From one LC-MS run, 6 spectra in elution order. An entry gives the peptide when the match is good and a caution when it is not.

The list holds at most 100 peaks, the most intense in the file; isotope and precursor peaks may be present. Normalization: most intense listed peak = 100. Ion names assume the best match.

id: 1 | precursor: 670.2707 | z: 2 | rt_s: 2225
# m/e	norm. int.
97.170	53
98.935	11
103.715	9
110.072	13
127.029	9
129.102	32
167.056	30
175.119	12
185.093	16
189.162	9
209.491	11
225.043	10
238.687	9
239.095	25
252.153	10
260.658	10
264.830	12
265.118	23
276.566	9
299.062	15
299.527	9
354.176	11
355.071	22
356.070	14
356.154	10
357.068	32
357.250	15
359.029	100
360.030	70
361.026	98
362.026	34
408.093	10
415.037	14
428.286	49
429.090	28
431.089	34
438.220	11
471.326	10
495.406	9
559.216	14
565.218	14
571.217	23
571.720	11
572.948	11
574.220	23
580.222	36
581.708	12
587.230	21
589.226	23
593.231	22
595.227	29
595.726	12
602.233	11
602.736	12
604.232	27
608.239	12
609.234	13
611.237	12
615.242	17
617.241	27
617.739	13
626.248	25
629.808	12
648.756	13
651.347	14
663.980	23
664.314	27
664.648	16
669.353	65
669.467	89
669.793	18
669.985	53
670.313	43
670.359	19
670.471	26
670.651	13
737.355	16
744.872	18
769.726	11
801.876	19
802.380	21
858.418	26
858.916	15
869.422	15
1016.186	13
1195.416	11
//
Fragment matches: -
Peptide: no confident match

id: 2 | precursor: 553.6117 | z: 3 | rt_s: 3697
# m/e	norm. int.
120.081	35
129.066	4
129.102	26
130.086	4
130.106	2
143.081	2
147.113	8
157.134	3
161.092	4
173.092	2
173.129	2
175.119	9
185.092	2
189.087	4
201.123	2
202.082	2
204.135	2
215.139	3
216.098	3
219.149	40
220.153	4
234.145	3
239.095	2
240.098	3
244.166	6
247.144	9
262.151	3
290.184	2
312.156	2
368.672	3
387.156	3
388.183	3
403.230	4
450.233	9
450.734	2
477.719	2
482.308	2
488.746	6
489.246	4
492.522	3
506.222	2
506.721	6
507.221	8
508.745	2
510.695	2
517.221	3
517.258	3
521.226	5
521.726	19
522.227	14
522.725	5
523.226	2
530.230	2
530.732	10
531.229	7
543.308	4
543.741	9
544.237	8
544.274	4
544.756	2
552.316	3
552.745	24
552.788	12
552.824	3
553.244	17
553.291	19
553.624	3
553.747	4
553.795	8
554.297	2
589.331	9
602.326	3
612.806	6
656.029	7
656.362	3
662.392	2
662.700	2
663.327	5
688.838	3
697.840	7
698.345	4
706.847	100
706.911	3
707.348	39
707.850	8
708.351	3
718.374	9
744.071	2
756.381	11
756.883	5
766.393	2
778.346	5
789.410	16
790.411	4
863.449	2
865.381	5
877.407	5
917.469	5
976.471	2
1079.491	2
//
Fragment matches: 147.113 y1 | 234.145 y2 | 612.806 y11++ | 663.327 y12++ | 706.847 y13++ | 756.381 y14++ | 247.144 b2 | 129.102 y1-H2O | 130.086 y1-NH3 | 697.840 y13-H2O++ | 877.407 b8-NH3 | 219.149 a2 | 161.092 internal-ST-CO | 173.129 internal-LS-CO | 189.087 internal-ST | 201.123 internal-LS | 120.081 imm(F) | 130.106 y1-H2O isotope | 220.153 a2 isotope | 698.345 y13-H2O++ isotope | 707.348 y13++ isotope | 707.850 y13++ 2nd isotope | 708.351 y13++ 3rd isotope | 756.883 y14++ isotope
Peptide: FVSTTSRDELSTTSK
Assignment confidence: highly likely
Calculated monoisotopic mass: 1657.8159 Da
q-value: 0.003
From protein: Senataxin, isoform B (Setx, B7Z0D7)
Position in protein: 512-526

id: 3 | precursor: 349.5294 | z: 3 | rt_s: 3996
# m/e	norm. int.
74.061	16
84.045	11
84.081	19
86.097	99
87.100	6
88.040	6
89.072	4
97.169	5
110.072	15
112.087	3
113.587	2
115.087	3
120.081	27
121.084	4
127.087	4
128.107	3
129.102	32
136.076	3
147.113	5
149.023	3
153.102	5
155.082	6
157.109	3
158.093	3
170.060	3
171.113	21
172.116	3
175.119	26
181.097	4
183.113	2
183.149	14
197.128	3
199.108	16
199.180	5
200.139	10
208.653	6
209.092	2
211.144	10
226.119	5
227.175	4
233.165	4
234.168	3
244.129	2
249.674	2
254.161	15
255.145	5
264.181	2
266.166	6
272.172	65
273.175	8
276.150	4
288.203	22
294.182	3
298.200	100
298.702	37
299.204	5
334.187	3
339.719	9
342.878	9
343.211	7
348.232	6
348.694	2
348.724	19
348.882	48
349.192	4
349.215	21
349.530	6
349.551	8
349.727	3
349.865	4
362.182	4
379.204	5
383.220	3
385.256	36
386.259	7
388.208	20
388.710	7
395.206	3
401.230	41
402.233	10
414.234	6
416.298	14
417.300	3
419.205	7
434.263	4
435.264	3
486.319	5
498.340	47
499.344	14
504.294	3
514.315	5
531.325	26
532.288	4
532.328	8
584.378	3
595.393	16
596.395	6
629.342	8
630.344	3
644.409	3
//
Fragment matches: -
Peptide: no peptide assigned

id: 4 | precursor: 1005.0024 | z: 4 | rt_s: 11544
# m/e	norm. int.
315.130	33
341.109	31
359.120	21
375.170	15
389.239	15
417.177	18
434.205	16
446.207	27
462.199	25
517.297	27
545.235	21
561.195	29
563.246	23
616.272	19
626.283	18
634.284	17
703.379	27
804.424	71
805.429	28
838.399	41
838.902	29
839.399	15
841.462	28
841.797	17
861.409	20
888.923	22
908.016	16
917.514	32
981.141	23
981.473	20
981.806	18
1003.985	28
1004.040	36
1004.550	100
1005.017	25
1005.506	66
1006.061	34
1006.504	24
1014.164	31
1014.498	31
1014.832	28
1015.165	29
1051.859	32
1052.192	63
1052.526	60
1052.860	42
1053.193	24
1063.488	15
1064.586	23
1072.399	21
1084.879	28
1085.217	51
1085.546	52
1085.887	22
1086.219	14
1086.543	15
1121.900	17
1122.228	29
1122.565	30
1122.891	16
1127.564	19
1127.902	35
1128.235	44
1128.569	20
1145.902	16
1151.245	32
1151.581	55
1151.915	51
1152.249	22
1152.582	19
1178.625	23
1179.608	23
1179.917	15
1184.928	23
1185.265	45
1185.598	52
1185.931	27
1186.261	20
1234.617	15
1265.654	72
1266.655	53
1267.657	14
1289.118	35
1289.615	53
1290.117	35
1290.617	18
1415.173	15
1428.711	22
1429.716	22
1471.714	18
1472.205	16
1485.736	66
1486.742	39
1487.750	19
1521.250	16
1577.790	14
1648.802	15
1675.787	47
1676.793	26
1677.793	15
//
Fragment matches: -
Peptide: unassigned

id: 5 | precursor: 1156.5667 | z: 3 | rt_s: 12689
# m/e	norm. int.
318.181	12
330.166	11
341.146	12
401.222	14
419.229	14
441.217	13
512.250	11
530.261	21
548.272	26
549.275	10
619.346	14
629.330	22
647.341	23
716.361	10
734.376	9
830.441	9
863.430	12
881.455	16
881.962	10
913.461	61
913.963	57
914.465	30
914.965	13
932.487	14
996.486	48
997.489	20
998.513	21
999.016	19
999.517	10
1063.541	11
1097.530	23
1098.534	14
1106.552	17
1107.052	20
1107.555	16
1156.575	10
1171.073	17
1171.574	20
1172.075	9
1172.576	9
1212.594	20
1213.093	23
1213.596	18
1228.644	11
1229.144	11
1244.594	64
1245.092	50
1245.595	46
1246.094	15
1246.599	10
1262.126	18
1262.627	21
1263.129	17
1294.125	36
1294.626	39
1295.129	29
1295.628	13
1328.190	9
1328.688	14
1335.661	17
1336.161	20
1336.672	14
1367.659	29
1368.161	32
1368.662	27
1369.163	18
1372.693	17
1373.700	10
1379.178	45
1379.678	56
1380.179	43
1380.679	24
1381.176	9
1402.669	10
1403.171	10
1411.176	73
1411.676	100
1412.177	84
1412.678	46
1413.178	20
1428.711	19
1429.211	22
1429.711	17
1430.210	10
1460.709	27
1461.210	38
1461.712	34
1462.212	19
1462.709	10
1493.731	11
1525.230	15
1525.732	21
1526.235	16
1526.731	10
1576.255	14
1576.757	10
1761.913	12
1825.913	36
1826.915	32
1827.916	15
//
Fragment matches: -
Peptide: no reliable match

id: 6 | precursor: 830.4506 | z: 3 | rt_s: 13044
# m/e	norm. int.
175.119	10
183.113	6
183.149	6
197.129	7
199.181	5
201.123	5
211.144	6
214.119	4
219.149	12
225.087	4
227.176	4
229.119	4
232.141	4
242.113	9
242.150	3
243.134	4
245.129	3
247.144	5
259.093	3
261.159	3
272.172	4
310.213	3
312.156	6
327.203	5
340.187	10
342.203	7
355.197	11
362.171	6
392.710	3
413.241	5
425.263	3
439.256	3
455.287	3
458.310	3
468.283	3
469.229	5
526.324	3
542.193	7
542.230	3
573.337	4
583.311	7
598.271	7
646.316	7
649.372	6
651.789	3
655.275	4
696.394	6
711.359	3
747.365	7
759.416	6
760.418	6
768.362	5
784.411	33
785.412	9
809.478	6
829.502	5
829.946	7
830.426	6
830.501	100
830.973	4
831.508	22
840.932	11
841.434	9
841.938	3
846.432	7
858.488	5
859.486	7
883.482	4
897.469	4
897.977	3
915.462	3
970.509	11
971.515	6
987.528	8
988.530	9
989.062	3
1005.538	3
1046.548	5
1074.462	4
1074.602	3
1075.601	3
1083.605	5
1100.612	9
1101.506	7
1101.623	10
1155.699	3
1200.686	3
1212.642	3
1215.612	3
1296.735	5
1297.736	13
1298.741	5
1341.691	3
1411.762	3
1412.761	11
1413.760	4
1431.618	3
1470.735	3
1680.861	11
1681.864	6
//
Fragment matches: -
Peptide: none found

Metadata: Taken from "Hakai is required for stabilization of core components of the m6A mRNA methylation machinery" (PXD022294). Source species: Drosophila melanogaster. Sample conditions: strain: S2R+; material: cells; genotype: control knockdown (lacZ dsRNA). Enzyme: trypsin. Instrument used: Q Exactive Plus. Fragmentation used: HCD.